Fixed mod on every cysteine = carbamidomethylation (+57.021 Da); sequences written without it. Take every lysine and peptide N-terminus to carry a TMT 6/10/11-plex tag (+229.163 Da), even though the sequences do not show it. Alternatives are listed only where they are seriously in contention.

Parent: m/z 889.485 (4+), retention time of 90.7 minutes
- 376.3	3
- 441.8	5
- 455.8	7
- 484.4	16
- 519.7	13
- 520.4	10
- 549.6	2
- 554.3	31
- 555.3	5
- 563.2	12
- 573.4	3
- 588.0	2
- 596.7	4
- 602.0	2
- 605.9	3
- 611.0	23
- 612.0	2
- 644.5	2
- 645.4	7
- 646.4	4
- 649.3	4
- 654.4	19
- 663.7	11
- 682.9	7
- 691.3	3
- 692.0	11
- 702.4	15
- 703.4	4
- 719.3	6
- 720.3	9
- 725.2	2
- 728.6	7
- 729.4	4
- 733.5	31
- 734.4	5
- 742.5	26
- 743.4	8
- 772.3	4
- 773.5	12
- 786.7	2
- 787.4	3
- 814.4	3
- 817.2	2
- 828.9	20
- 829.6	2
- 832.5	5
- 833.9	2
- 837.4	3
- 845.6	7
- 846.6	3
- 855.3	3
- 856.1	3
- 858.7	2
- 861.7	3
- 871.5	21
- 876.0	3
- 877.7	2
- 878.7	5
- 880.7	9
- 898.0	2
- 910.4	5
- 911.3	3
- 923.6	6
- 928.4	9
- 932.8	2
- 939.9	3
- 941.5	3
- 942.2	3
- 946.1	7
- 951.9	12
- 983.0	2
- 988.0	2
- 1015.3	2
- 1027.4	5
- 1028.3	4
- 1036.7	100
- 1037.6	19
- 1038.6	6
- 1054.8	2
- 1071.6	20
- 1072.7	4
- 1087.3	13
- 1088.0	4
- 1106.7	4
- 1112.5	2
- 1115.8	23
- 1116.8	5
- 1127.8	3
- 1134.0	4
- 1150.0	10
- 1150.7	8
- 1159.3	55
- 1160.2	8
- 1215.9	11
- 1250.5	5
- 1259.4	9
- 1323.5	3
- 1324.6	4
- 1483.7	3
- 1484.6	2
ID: ETLEAHGASISGTPEATTSGKPEPVSSVK
Estimated confidence: 0.99
Monoisotopic mass: 3553.9084 Da; Bonds covered: 18 of 28; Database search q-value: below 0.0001; From protein: G protein-regulated inducer of neurite outgrowth 1 (GPRIN1, Q7Z2K8); Precursor neutral mass: 3553.911 Da; Order not fixed by the main ion series: E1-L3, A16-T17, T18-K21, P22-E23, P24-V25, S26-V28
What each peak is:
1036.7,y16(2+)
1159.3,y19(2+)
733.5,b13-H2O(2+)
554.3,b9-H2O(2+)
742.5,b13(2+)
1115.8,y18(2+)
828.9,b21(3+)
1071.6,y8
484.4,b7(2+)
702.4,b4
1087.3,y17(2+)
519.7,b8(2+)
563.2,b9(2+)
951.9,y25(3+)
773.5,b5
1215.9,y20(2+)
692.0,b12(2+)
663.7,b11(2+)
1259.4,y21(2+)
928.4,y24(3+)
845.6,y6
923.6,y14(2+)
910.4,b6
649.3,y4
1072.7,y8 M+1
703.4,b4 M+1
376.3,y1
941.5,b17(2+)
846.6,y6 M+1
1483.7,b13
911.3,b6 M+1
573.4,b3
988.0,y15(2+)
1484.6,b13 M+1

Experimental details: The sample analysed here came from Homo sapiens. Proteolysis was carried out with trypsin. Fragmentation was carried out by CID, with Orbitrap Fusion as the instrument. Fragment tolerance: 0.5 m/z.